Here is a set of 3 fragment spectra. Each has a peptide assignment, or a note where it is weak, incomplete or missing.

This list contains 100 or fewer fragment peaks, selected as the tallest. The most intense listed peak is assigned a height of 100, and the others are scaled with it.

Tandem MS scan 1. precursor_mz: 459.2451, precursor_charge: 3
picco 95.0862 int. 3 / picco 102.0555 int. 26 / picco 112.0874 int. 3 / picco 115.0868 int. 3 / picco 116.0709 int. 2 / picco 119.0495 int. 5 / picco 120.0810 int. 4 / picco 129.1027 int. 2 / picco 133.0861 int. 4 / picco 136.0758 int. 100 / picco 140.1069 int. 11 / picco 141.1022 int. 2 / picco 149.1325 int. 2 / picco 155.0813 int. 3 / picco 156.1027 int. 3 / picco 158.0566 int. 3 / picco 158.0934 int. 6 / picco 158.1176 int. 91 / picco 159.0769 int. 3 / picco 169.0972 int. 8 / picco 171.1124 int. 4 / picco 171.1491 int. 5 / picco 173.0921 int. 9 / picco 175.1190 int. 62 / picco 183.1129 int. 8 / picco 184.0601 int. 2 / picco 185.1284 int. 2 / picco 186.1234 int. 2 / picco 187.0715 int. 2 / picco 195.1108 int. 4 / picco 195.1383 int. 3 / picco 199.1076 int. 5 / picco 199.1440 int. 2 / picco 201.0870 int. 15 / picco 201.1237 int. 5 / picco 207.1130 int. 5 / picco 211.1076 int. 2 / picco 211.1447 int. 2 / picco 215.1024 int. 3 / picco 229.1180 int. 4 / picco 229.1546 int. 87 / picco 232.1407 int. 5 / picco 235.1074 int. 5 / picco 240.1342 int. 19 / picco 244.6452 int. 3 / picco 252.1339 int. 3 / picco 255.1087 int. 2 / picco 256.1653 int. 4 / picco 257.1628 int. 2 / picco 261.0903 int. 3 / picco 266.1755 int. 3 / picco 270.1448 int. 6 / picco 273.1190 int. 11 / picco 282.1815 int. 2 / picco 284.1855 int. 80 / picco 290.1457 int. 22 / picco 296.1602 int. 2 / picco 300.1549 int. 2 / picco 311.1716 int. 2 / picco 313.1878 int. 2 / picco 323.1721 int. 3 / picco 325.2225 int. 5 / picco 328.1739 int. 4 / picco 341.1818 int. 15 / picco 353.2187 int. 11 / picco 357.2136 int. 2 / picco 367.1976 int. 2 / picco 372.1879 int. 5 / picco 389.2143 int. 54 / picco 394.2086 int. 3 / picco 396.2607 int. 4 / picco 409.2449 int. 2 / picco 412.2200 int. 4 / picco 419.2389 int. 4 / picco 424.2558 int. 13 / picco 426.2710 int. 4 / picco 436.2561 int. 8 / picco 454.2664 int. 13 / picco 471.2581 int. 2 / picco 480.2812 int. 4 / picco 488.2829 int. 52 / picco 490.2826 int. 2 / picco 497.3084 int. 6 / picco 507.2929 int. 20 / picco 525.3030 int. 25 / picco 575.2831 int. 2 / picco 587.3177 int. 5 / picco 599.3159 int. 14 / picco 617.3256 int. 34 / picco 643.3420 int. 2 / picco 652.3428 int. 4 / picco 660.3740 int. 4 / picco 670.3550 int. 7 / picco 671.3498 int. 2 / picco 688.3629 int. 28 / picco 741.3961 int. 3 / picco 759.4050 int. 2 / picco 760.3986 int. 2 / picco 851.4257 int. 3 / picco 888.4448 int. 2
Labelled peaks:
102.0555	immonium E
112.0874	immonium R-NH3
136.0758	immonium Y
141.1022	int PA-CO
158.0934	y1-NH3
169.0972	int PA
171.1124	a2
171.1491	int VV-CO
173.0921	int AE-CO
175.1190	y1
185.1284	int AL
195.1108	y3++
199.1076	b2
199.1440	int VV
201.0870	int AE
201.1237	int EV-CO
207.1130	int AY-CO
211.1076	int EV-H2O
215.1024	int VD
229.1180	int EV
235.1074	int AY
240.1342	int PAA
244.6452	y4++
252.1339	b3-H2O
256.1653	int AAL
270.1448	b3
273.1190	y2-NH3
290.1457	y2
300.1549	int AEV
313.1878	a4
323.1721	b4-H2O
341.1818	b4
353.2187	int PAAL
372.1879	y3-NH3
389.2143	y3
424.2558	int PAALA
426.2710	a5
436.2561	b5-H2O
454.2664	b5
471.2581	y4-NH3
488.2829	y4
497.3084	a6
507.2929	b6-H2O
525.3030	b6
587.3177	int PAALAY
599.3159	y5-H2O
617.3256	y5
660.3740	a7
670.3550	b7-H2O
688.3629	b7
741.3961	b8-H2O
759.4050	b8
851.4257	y7
888.4448	b9
Matches:
- TPAALAYAEVVDR, 99%
Chemical formula: C61H98N16O20; Monoisotopic mass: 1374.7143 Da; Intensity explained: 64%; Backbone bonds with an ion: 11 of 12

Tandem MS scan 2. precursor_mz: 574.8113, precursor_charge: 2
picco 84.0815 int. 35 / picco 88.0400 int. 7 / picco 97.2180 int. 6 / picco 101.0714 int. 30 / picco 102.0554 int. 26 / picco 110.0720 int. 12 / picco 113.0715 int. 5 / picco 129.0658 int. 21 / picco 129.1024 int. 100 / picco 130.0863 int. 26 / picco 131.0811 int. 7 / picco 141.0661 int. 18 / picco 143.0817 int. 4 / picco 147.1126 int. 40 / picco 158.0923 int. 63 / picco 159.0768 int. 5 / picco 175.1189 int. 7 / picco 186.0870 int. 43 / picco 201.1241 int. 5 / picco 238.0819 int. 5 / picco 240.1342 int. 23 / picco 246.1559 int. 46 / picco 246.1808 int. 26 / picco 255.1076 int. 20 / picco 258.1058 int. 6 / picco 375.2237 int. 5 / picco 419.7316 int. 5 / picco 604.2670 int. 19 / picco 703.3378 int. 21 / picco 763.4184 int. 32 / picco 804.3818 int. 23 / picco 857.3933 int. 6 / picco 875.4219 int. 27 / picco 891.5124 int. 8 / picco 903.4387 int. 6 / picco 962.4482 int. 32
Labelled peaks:
84.0815	immonium K-NH3
101.0714	a2
102.0554	immonium E
129.0658	b2
129.1024	y1-H2O
130.0863	y1-NH3
147.1126	y1
246.1808	y2
258.1058	b3
375.2237	y3
763.4184	y7
891.5124	y8
903.4387	b9
Matches:
- GAEKSTTVEVK, 99%
Chemical formula: C48H85N13O19; Monoisotopic mass: 1147.6085 Da; Intensity explained: 47%; Backbone bonds with an ion: 6 of 10
Likely co-fragmented peptide: NASATVNEDAR, 2+, precursor 574.27. Ions: y1 175.1189, b2 186.0870, y2 246.1559, y5 604.2670, y6 703.3378, y7 804.3818, y8 875.4219, y9 962.4482

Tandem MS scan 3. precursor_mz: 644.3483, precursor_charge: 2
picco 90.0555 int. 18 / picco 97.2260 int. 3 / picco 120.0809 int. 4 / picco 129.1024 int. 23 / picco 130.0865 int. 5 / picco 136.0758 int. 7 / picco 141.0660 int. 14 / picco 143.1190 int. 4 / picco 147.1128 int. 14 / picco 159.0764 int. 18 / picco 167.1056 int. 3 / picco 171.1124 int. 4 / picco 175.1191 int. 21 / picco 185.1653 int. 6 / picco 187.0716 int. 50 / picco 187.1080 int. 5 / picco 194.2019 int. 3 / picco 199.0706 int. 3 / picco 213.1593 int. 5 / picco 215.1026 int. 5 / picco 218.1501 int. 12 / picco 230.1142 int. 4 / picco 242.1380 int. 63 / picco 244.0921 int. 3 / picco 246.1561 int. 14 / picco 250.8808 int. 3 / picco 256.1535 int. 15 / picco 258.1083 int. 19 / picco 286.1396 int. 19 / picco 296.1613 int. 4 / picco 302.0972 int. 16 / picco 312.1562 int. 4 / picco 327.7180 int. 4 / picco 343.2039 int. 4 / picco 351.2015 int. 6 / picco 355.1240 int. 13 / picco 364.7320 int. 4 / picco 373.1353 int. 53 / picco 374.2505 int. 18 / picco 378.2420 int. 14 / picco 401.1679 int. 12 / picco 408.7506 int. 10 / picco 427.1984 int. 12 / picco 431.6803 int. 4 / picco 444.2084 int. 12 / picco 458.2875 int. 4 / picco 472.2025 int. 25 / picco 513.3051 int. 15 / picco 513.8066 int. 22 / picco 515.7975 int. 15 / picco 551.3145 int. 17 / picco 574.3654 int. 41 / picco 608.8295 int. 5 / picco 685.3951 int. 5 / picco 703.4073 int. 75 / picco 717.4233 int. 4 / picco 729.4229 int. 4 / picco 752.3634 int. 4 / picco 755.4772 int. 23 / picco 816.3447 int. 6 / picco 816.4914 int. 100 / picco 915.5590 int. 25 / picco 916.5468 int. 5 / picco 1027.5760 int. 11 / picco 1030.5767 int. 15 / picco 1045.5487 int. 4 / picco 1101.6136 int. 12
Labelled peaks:
159.0764	a2
175.1191	y1
185.1653	int VI-CO
187.0716	b2
187.1080	int DV-CO
213.1593	int VI
215.1026	int DV
230.1142	a3
246.1561	y2
258.1083	b3
286.1396	int ADV
302.0972	int DAD
343.2039	y6-H2O++
355.1240	b4-H2O
373.1353	b4
374.2505	y3
401.1679	int DADV
408.7506	y7++
444.2084	a5
458.2875	y8++
472.2025	b5
515.7975	y9++
551.3145	y10++
574.3654	y5
608.8295	y11++
685.3951	y6-H2O
703.4073	y6
816.4914	y7
915.5590	y8
1030.5767	y9
1101.6136	y10
Matches:
- ADADVIESIKAR, 50%
- ADADVLESIKAR, 50%

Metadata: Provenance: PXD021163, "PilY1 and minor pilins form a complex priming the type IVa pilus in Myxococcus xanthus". This sample is of Myxococcus xanthus DK 1622 origin. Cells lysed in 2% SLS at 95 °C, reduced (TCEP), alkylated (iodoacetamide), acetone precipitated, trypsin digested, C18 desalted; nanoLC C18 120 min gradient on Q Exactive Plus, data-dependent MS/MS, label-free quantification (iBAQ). Digestion was done with trypsin.